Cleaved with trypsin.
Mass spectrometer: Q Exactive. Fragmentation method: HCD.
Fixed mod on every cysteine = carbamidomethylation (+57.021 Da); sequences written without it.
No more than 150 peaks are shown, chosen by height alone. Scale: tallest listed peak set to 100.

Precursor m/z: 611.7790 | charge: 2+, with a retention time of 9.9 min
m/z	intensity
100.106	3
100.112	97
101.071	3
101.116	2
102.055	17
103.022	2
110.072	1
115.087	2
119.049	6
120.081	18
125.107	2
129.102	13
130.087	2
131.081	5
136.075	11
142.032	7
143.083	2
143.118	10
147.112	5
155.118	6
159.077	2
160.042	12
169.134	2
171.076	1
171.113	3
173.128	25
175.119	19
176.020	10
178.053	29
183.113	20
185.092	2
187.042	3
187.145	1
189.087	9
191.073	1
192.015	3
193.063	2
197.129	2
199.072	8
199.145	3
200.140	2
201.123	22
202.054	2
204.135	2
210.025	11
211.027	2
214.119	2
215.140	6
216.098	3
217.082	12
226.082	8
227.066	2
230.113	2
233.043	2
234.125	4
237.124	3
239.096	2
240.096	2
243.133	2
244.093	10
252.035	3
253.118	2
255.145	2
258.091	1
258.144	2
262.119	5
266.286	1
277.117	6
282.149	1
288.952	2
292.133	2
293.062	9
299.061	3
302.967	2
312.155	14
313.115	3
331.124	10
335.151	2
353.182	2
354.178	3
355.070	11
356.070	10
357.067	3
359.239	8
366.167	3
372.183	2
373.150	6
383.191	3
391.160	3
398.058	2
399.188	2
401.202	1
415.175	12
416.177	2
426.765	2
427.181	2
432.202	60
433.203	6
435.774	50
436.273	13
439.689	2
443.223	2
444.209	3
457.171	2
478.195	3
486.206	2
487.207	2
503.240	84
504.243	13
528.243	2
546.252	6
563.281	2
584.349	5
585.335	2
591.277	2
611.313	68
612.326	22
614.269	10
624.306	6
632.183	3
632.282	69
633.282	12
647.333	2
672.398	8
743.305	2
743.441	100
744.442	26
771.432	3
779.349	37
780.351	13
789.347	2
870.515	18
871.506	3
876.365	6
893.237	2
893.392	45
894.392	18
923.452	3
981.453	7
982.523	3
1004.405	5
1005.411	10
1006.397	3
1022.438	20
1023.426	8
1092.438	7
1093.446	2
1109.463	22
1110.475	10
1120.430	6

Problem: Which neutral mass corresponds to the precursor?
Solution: That works out to 1221.543 Da: (m/z − 1.00728) × 2.

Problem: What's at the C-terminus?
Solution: Residue: arginine (R).

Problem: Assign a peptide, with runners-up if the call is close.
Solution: LSENFEAPCR
Confidence: confident, 99%
Not ruled out: -

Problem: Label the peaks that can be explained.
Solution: 102.055 imm(E), 120.081 imm(F), 173.128 a2, 175.119 y1, 183.113 b2-18, 189.087 internal-SE-28, 199.072 internal-SE-18, 201.123 b2, 216.098 internal-EN-28, 217.082 internal-SE, 226.082 internal-EN-18, 234.125 internal-NF-28, 244.093 internal-EN, 258.091 internal-PC, 262.119 internal-NF, 277.117 internal-FE, 312.155 b3-18, 313.115 internal-SEN-18, 331.124 internal-SEN, 335.151 y2, 373.150 internal-ENF-18, 391.160 internal-ENF, 415.175 y3-17, 416.177 y3-17 iso1, 427.181 b4-17, 432.202 y3, 433.203 y3 iso1, 444.209 b4, 478.195 internal-SENF, 503.240 y4, 504.243 y4 iso1, 563.281 a5, 591.277 b5, 614.269 y5-18, 632.282 y5, 633.282 y5 iso1, 779.349 y6, 780.351 y6 iso1, 876.365 y7-17, 893.392 y7, 894.392 y7 iso1, 1005.411 y8-17, 1022.438 y8, 1092.438 y9-17, 1093.446 y9-17 iso1, 1109.463 y9, 1110.475 y9 iso1

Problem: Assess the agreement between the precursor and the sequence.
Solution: m/z (calc) = 611.7797; error = -1.1 ppm.

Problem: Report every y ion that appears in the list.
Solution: y1, y2, y3, y4, y5, y6, y7, y8 and y9.